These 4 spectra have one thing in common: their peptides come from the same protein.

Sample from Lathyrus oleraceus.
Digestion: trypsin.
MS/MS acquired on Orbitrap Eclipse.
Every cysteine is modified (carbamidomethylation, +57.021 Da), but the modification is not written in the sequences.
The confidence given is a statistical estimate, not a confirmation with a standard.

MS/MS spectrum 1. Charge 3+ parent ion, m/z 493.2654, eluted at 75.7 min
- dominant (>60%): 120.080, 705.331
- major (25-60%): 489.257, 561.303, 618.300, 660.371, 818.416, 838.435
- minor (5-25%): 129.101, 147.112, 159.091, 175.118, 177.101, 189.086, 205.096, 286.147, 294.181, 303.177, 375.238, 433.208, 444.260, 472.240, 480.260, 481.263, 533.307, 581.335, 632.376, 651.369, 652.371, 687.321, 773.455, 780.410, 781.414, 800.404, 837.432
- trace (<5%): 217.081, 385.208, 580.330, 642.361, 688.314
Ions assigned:
y1	175.118
y2	303.177
y3	489.257
y4	618.300
y5	705.331
y6	818.416
b3	375.238
b5	561.303
b6	660.371
b7	773.455
y5-H2O	687.321
y6-H2O	800.404
b6-H2O	642.361
a5	533.307
a6	632.376
int. SE-CO	189.086
int. SE	217.081
int. VDAV	385.208
int. FVDA	433.208
imm F	120.080
imm W	159.091
Sequences that fit:
* KFVDAVLSEWQR 0.99

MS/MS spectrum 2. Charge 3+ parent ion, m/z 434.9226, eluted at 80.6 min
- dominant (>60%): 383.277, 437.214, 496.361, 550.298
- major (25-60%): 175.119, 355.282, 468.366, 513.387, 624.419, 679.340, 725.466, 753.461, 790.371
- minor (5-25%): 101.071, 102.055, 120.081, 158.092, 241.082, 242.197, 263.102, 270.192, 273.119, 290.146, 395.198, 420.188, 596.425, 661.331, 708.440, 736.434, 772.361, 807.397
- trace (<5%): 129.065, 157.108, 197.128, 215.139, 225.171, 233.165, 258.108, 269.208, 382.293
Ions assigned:
y1	175.119
y2	290.146
y3	437.214
y4	550.298
y5	679.340
y6	807.397
b2	270.192
b3	383.277
b4	496.361
b5	624.419
b6	753.461
y1-H2O	157.108
y1-NH3	158.092
y2-NH3	273.119
y3-NH3	420.188
y5-H2O	661.331
y6-NH3	790.371
y6-H2O++	395.198
b6-NH3	736.434
a2	242.197
a3	355.282
a4	468.366
a5	596.425
a6	725.466
int. QE	258.108
int. FD	263.102
imm Q	101.071
imm E	102.055
imm F	120.081
Sequences that fit:
* RIILQELFDR 0.99

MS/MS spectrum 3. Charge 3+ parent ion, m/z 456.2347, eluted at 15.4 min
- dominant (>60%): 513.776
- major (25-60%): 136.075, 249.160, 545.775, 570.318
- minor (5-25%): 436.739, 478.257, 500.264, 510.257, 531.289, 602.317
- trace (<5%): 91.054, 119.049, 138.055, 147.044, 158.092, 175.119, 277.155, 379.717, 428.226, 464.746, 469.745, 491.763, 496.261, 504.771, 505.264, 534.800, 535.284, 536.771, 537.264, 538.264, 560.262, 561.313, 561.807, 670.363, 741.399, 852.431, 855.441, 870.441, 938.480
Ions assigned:
y1	175.119
y5	531.289
y7++	379.717
y8++	436.739
y9++	510.257
y10++	545.775
y11++	602.317
b2	277.155
y1-NH3	158.092
y6-NH3	670.363
y7-NH3	741.399
y8-NH3	855.441
y8-NH3++	428.226
y9-CH4SO++	478.257
y10-CH4SO++	513.776
y10-H2O++	536.771
y10-NH3++	537.264
y11-CH4SO++	570.318
a2	249.160
imm Y	136.075
Sequences that fit:
* YLAM[Oxidation]NARPTASR 0.99

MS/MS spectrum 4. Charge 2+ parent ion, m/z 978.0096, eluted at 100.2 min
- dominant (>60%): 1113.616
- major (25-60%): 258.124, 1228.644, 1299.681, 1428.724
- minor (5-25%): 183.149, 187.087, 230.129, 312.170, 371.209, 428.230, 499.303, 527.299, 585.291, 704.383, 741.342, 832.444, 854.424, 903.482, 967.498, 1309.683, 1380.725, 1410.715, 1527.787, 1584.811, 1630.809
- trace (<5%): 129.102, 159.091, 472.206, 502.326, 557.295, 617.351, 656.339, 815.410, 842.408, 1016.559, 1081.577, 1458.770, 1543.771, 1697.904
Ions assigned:
y4	502.326
y5	617.351
y6	704.383
y7	832.444
y8	903.482
y9	1016.559
y10	1113.616
y11	1228.644
y12	1299.681
y13	1428.724
y14	1527.787
y15	1584.811
y16	1697.904
b2	258.124
b3	371.209
b4	428.230
b5	527.299
b6	656.339
b8	842.408
y1-H2O	129.102
y7-NH3	815.410
y13-H2O	1410.715
a2	230.129
a5	499.303
imm W	159.091
Sequences that fit:
* AWLGVEADPLAQSDELLK 0.99

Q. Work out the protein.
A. Protein RETICULATA-RELATED 1, chloroplastic (KIW84_056920, A0A9D5ALS9, Pisum sativum).

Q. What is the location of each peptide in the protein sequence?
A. RIILQELFDR (166-175), KFVDAVLSEWQR (176-187), YLAMNARPTASR (213-224), AWLGVEADPLAQSDELLK (444-461).

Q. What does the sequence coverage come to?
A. Of 526 residues, they cover 52 (10%).